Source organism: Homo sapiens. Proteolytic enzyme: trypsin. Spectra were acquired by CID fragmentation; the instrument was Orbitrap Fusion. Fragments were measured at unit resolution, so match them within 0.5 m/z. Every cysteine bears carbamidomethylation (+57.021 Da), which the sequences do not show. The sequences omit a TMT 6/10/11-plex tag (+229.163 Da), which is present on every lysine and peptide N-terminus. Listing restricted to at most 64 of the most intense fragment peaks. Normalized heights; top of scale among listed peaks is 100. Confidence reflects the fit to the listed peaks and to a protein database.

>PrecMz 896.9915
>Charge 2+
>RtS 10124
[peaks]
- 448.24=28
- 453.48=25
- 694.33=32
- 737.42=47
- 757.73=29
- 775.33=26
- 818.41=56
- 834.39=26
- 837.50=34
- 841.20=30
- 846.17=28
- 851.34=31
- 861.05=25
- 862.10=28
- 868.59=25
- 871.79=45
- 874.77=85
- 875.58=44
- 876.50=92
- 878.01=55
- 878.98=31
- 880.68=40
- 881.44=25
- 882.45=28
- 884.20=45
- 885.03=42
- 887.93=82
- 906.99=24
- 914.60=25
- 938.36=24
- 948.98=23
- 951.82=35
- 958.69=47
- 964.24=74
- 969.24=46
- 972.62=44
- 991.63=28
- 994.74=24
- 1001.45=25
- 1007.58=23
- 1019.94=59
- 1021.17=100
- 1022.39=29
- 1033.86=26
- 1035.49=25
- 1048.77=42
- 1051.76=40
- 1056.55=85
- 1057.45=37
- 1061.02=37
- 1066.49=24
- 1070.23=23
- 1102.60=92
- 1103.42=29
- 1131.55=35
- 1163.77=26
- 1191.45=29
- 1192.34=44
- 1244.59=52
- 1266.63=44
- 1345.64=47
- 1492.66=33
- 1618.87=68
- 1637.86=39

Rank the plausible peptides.
AFTSTPALLGLMADR - very strong

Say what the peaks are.
b2 448.24
b5 737.42
y7 775.33
b6 834.39
p-H2O^2 887.93
y10 1056.55
y10 isotope 1057.45
b9 1131.55
y12 1244.59
y13 1345.64
y14 1492.66
b14 1618.87